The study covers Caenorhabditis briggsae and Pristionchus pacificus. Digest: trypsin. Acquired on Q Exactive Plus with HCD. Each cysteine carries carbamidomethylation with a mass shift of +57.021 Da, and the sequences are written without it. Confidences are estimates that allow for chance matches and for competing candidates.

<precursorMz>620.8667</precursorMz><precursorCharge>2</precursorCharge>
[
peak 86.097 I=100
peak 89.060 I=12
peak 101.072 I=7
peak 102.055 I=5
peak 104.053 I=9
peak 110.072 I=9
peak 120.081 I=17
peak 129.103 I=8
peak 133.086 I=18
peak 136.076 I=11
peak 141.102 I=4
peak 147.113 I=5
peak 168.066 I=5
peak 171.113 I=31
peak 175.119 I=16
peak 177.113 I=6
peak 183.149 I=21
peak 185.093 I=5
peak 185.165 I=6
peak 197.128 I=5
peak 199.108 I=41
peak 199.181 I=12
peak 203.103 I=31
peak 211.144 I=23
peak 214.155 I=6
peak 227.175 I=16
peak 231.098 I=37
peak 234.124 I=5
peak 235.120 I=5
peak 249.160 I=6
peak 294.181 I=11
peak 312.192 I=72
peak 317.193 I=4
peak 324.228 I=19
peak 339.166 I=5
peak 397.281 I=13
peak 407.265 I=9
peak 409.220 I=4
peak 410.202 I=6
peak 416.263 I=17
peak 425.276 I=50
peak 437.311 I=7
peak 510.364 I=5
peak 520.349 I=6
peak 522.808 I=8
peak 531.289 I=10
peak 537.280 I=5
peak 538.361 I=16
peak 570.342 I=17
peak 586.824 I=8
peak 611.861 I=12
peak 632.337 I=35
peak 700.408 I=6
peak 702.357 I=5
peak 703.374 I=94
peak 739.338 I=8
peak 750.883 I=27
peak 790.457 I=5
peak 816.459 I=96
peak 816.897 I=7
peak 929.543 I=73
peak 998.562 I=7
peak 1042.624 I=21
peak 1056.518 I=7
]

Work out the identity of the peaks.
- y1 +R, 175.12
- y3 +AA, 317.19
- y4 +V, 416.26
- y5 +D, 531.29
- y6 +T, 632.34
- y7 +A, 703.37
- y8 +L, 816.46
- y9 +L, 929.54
- y10 +I, 1042.62
- y11++ +P, 570.34
- b2 +TP, 199.11
- b3 +I, 312.19
- b4 +L, 425.28
- b5 +L, 538.36
- b3-H2O, 294.18
- b4-H2O, 407.27
- b5-H2O, 520.35
- a2, 171.11
- a4, 397.28
- a5, 510.36
- parent-H2O++, 611.86
- int PI-CO, 183.15
- int IL-CO, 199.18
- int PI, 211.14
- int IL, 227.18
- int PIL, 324.23
- int PILL, 437.31
- imm L/I, 86.10

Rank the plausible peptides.
TPILLATDVAAR
P(correct): 0.99
Probable second peptide in the scan: TEMPPHLFAVSDQAYR (3+), giving b2 231.10, y3 409.22, y4 537.28, y6 739.34, y9 1056.52